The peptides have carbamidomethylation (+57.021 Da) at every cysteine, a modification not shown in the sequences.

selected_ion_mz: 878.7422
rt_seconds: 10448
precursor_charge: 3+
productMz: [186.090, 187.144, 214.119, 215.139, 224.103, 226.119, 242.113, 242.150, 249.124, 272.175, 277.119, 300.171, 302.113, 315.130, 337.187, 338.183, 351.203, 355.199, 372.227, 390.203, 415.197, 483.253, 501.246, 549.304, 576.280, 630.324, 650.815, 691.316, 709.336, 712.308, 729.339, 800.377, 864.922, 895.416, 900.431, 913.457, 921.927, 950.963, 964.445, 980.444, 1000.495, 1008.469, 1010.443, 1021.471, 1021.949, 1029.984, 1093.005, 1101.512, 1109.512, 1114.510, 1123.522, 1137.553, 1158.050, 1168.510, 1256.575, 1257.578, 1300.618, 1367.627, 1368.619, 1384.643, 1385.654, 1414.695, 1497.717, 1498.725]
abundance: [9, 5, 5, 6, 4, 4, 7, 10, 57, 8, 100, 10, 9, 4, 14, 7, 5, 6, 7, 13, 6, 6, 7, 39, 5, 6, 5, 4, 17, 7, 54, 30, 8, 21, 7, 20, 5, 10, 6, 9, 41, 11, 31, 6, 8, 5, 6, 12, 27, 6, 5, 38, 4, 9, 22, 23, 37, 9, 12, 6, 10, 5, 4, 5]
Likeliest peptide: FEIWDTAGQ[Deamidated]ERYHSLAPMYYR, more likely than not / FEIWDTAGQER[Deamidated]YHSLAPMYYR, less likely
Precursor neutral mass: 2633.205 Da
Fragment annotation (top candidate): 249.124 -> a_2; 272.175 -> internal IW-CO; 277.119 -> b_2; 300.171 -> internal IW; 302.113 -> internal WD; 338.183 -> y_2; 390.203 -> b_3; 415.197 -> internal IWD; 501.246 -> y_3; 576.280 -> b_4; 650.815 -> y_10²⁺; 691.316 -> b_5; 712.308 -> y_5-NH3; 729.339 -> y_5; 800.377 -> y_6; 913.457 -> y_7; 921.927 -> y_15²⁺; 1000.495 -> y_8; 1137.553 -> y_9; 1300.618 -> y_10

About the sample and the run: This sample is of Homo sapiens origin. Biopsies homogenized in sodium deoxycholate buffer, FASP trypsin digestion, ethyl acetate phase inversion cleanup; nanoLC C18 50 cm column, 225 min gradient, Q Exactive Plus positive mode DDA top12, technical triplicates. Experimental condition: material: colon mucosa biopsy (sigmoid); clinical group: healthy control; method: nanoLC C18, Q Exactive Plus, positive DDA, label-free. The proteins underwent trypsin digestion. Fragmented using HCD.